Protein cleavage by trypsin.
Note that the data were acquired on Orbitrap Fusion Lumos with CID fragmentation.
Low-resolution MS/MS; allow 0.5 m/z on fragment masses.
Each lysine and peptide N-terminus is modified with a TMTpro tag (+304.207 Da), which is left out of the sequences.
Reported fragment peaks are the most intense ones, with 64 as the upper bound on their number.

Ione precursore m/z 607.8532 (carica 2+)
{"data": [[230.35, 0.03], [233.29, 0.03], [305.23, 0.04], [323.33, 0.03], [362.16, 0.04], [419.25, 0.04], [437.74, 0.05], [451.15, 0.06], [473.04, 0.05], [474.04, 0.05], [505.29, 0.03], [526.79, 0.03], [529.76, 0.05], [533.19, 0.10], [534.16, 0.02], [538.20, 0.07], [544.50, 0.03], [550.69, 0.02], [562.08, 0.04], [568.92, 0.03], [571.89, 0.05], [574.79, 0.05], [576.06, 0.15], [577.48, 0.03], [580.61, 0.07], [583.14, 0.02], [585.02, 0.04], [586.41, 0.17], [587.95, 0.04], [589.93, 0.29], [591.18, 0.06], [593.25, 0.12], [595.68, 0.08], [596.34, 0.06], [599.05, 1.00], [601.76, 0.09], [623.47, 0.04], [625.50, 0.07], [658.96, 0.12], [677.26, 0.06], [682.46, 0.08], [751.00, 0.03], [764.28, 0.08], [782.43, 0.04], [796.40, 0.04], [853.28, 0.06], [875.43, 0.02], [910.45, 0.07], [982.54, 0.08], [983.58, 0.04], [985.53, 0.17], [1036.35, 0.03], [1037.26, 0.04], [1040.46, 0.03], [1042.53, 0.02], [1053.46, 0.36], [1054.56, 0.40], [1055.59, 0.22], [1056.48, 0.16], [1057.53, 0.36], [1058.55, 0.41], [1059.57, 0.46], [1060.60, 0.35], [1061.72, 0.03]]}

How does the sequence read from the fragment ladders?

The precursor m/z of 607.8532 at charge 2+ translates to a neutral mass of 1213.692 Da.

y-ion ladder, read starting at the C-terminus, from H2O plus a proton (19.018):
y1 451.15: +432.13 = K(+304.21)
y2 538.20: +87.05 = S
y4 682.46: +144.26 = maybe G + S; order not shown
y5 796.40: +113.94 = N
y6 853.28: +56.88 = G
The last y ion falls 361.42 short of MH+, which corresponds to G with the terminal +304.21

b ladder (N-terminus first), start = proton (1.007):
b1 362.16: +361.15 = G with the terminal +304.21
b2 419.25: +57.09 = G
b3 533.19: +113.94 = N
b5 677.26: +144.07 = maybe G + S; order not shown
b6 764.28: +87.02 = S
Step from the final b ion to the whole peptide (MH+ - H2O): 432.41 = K(+304.21)

These steps get as far as GGN<gap 144.07>SK, leaving the gaps open.

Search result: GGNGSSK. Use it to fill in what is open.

GS accounts for the 144.07 gap (calc. 144.053).
Total: 1213.691 Da calculated, 1213.692 Da from the precursor.

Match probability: 99%
Matched peaks: 599.05 = precursor-18^2, 533.19 = b3, 682.46 = y4, 764.28 = b6, 538.20 = y2, 853.28 = y6, 451.15 = y1, 677.26 = b5, 362.16 = b1, 419.25 = b2, 796.40 = y5, 505.29 = a3, 534.16 = b3 M+1